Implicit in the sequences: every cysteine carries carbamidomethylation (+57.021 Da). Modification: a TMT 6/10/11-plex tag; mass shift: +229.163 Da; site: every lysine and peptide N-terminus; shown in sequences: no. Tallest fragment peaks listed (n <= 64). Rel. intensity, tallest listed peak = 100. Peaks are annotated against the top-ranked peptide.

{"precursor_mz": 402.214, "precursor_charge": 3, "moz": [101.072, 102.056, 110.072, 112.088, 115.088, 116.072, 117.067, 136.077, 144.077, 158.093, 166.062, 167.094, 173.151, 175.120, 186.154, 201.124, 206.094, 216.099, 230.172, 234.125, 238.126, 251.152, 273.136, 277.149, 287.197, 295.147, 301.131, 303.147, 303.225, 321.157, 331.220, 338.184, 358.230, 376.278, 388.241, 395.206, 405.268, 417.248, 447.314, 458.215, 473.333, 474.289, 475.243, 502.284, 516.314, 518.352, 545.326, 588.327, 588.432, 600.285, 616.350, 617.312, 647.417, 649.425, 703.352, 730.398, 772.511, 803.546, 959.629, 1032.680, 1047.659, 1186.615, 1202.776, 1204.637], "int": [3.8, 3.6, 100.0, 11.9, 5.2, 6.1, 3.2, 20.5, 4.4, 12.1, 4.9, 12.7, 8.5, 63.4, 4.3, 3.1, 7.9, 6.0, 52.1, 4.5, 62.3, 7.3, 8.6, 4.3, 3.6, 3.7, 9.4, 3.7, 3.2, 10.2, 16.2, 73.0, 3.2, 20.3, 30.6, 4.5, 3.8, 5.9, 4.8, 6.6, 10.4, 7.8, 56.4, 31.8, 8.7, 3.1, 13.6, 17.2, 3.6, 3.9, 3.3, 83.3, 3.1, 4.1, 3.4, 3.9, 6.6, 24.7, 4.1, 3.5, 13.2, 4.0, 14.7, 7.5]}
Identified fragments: 175.120 = y1 +R; 338.184 = y2 +Y; 475.243 = y3 +H; 238.126 = y3++; 588.327 = y4 +L; 703.352 = y5 +D; 273.136 = y6+++ +N; 331.220 = b1 +T; 388.241 = b2 +G; 502.284 = b3 +N; 617.312 = b4 +D; 730.398 = b5 +L; 158.093 = y1-NH3; 321.157 = y2-NH3; 458.215 = y3-NH3; 600.285 = b4-NH3; 303.225 = a1; 474.289 = a3; 1204.637 = precursor; 251.152 = int(LH); 301.131 = int(HY); 110.072 = immonium H; 112.088 = immonium R-NH3; 136.077 = immonium Y; 230.172 = intact tag
Sequence: TGNDLHYR (99%)
PTMs: only the fixed ones
Molecular formula: C49[13C]4H82N15[15N]O16
Calculated monoisotopic mass: 1203.6199 Da
Share of listed intensity explained: 73%
Bond coverage: 7 of 7
Observed mass: 1203.620 Da
Residues whose order the peaks leave open: none

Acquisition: Organism(s): Cupriavidus necator H16. Experimental condition: strain: H16; material: cells. The peptides result from digestion with trypsin. MS used: Q Exactive. Charge deconvolution was applied to those fragments whose charge was readable.